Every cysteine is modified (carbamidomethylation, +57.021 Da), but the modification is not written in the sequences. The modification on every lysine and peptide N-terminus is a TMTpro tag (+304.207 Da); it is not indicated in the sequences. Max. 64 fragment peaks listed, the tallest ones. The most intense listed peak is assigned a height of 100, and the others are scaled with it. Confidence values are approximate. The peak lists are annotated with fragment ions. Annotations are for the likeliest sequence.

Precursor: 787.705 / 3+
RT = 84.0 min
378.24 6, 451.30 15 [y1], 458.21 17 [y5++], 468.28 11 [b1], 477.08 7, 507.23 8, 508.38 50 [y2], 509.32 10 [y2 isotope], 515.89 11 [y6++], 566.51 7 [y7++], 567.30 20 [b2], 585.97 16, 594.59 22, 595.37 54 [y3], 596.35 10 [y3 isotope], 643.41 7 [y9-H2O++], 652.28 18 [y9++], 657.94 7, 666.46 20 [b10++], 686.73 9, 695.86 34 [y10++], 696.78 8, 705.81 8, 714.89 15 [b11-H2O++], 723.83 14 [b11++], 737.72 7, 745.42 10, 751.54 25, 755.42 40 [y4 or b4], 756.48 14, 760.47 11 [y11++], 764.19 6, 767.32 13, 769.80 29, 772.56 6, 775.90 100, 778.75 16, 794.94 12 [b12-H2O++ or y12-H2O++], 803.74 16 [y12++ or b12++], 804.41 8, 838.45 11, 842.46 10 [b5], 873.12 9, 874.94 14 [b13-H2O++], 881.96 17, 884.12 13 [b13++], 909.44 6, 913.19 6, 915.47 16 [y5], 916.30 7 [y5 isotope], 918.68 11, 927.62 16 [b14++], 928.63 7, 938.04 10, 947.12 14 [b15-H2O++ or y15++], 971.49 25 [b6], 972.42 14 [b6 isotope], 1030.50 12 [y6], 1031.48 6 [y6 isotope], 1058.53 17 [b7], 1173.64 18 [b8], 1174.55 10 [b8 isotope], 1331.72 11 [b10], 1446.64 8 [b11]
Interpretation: YVSTSESDGTDCCSGK, probability 0.99
Modifications: only the fixed ones
Chemical formula: C83[13C]14H155N21[15N]4O38S2
Calculated monoisotopic mass: 2360.0757 Da
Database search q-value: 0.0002
Protein's organism: Homo sapiens
Measured neutral mass: 2360.093 Da
Order not shown by the fragments: S3-S5

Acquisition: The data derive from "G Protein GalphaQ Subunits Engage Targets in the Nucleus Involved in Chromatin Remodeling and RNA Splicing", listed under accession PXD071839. Taxonomy: Homo sapiens. Conditions of this sample: strain: HEK293A; material: cells; extract: streptavidin pulldown of biotinylated proteins; multiplexed conditions: Galphaq(Q209L)-TurboID, Galphaq(wild type)-TurboID, TurboID-CaaX control. Enzyme: trypsin. The peptide ions were fragmented by CID; the mass spectrometer was Orbitrap Fusion. The fragment scans are low resolution (about ±0.5 m/z).